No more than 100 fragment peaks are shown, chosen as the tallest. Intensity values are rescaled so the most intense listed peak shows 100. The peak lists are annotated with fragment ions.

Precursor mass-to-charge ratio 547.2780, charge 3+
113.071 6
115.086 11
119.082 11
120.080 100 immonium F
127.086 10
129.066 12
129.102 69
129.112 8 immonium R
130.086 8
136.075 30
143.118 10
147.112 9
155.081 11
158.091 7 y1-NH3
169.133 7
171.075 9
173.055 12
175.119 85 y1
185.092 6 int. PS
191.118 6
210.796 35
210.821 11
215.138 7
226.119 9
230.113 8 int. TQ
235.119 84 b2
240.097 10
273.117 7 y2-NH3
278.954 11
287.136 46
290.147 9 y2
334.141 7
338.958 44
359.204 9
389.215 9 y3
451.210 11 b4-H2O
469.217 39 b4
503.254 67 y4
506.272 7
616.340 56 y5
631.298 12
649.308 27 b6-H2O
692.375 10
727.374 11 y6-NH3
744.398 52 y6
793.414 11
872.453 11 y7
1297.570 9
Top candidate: HPSFPTTQQLNVDR (near certain, 99%)
Modified residues: none; Precursor mass error: +0.5 ppm; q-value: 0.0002; Organism: Homo sapiens; Order taken from the database: H1-P2, S3-F4, P5-T7

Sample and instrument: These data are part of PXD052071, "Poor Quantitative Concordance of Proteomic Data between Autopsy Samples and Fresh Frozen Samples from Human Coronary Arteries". The material is from Homo sapiens. Recorded for this sample: material: left anterior descending coronary artery, distal segment. The digest was prepared with trypsin. Fragmentation was carried out by HCD, with Q Exactive HF as the instrument.